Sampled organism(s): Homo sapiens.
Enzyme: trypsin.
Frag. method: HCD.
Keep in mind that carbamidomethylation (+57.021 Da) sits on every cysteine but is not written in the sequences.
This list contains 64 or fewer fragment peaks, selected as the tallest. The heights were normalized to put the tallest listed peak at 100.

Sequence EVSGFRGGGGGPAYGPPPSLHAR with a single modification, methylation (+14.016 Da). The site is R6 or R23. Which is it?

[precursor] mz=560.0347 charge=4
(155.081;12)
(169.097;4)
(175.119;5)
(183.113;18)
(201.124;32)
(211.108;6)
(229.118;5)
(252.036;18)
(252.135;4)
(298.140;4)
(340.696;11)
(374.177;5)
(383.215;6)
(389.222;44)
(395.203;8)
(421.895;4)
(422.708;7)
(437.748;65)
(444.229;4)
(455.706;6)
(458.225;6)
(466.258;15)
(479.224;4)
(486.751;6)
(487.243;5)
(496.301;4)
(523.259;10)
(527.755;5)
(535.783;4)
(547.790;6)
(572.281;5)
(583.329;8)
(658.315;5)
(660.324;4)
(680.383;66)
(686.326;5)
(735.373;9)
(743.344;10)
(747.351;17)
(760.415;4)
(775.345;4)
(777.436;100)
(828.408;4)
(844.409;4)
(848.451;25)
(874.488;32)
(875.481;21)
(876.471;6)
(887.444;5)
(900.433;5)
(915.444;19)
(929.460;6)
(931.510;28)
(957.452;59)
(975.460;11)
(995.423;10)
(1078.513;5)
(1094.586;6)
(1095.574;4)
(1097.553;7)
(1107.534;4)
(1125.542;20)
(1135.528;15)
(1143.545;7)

What is seen for y_8^2+ at 437.748, y_6 at 680.383 and y_7 at 777.436 fits R6 and does not fit R23. The site turns out to be R6: EVSGFR(+14.02)GGGGGPAYGPPPSLHAR.

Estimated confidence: 99%
Fragment matches: internal GP at 155.08, internal PA at 169.10, y_1 at 175.12, a_2 at 201.12, b_2-18 at 211.11, b_2 at 229.12, internal GPP at 252.14, b_3-18 at 298.14, y_6^2+ at 340.70, y_3 at 383.22, y_7^2+ at 389.22, y_8^2+ at 437.75, y_9^2+ at 466.26, y_4 at 496.30, b_12-18^2+ at 527.76, y_10^2+ at 547.79, b_13^2+ at 572.28, y_5 at 583.33, y_6 at 680.38, y_7-17 at 760.42, y_7 at 777.44, y_8 at 874.49, b_10-18 at 900.43, y_9 at 931.51, b_11-18 at 957.45, b_11 at 975.46, b_13-18 at 1125.54, b_13 at 1143.55